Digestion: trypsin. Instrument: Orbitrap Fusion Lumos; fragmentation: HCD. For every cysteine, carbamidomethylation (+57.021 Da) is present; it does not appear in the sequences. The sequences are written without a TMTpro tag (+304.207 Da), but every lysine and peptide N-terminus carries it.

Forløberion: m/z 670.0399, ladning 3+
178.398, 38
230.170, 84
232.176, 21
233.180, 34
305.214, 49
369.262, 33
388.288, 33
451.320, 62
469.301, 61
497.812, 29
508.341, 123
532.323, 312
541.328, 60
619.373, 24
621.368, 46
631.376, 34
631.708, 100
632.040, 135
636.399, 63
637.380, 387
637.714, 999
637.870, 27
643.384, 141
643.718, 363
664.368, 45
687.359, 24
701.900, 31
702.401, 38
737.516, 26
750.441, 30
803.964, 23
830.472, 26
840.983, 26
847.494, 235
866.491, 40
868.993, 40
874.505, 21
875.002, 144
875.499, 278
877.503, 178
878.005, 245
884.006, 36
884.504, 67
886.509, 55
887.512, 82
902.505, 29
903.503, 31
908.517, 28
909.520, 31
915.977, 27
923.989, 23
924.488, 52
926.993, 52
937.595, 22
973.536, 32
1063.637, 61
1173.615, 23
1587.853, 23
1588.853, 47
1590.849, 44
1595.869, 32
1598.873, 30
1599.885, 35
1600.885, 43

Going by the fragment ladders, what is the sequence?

The precursor at m/z 670.0399 with charge 3+ has a neutral mass of 2007.098 Da.

y ions: C-terminus first, starting mass water plus a proton (19.018):
y1 451.320: +432.302 = K(+304.21)
y2 508.341: +57.021 = G
y3 636.399: +128.058 = Q
y4 750.441: +114.042 = N
y5 847.494: +97.053 = P
MH+ - last y ion: 1160.61 = a gap, not read here

Stepping through the b ions from the N-terminus, beginning from a proton (1.007):
b1 737.516: +736.509 = K(+304.21) with the terminal +304.21
b3 937.595: +200.079 = a gap that may be A + E (this step gives no order)

Given the precursor mass, the b ion at 937.595 and the y ion at 847.494 break bonds that are 224.02 apart: a gap, not read here

The steps fix K{200.079}{224.02}PNQGK, where a mass stands for residues that they leave open.

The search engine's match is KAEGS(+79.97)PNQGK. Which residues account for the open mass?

200.079 = AE (calculated 200.080)
224.02 = GS(+79.97) (calculated 224.020)
The whole peptide comes to 2007.097 Da, against 2007.098 measured.

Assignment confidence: 99%
Matched peaks: 451.32 -> y1 | 508.34 -> y2 | 636.40 -> y3 | 750.44 -> y4 | 847.49 -> y5 | 737.52 -> b1 | 369.26 -> b1++ | 937.60 -> b3 | 469.30 -> b3++ | 497.81 -> b4++ | 619.37 -> y3-NH3 | 830.47 -> y5-NH3 | 973.54 -> y7-H3PO4 | 1173.62 -> y9-H3PO4 | 1063.64 -> b5-H3PO4 | 532.32 -> b5-H3PO4++ | 637.87 -> b7-H3PO4++ | 701.90 -> b8-H3PO4++ | 637.38 -> parent-H3PO4+++ | 664.37 -> parent-NH3+++ | 305.21 -> whole tag | 702.40 -> b8-H3PO4++ iso1